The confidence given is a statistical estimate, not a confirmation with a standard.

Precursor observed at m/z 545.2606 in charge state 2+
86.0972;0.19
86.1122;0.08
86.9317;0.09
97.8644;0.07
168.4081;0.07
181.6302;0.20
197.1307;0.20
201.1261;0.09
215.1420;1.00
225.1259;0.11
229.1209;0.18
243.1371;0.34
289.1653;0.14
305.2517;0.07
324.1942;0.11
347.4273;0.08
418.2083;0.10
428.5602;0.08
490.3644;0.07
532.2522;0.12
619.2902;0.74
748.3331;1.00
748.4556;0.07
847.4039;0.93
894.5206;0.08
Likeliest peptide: EIVESNENR (very high, 99%)
PTMs: none
Theoretical neutral mass: 1088.5098 Da
Backbone bonds with an ion: 6 of 8
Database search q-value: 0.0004
Measured neutral mass: 1088.507 Da
Order taken from the database: E1-I2, N8-R9
Identified fragments:
ion	m/z
immonium L/I	86.0972
internal VE-28	201.1261
a2	215.1420
b2-18	225.1259
internal VE	229.1209
b2	243.1371
y2	289.1653
b3-18	324.1942
y3	418.2083
y4	532.2522
y5	619.2902
y6	748.3331
y7	847.4039

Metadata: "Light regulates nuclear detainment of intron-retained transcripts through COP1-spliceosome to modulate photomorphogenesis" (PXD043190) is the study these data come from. In terms of species, the sample is from Arabidopsis thaliana. Recorded for this sample: genotype: DCS3 overexpression (HA tag); treatment: immunoprecipitation bait DCS3 (HA tag). Digestion was done with trypsin. Fragmentation was carried out by HCD, with Orbitrap Fusion as the instrument.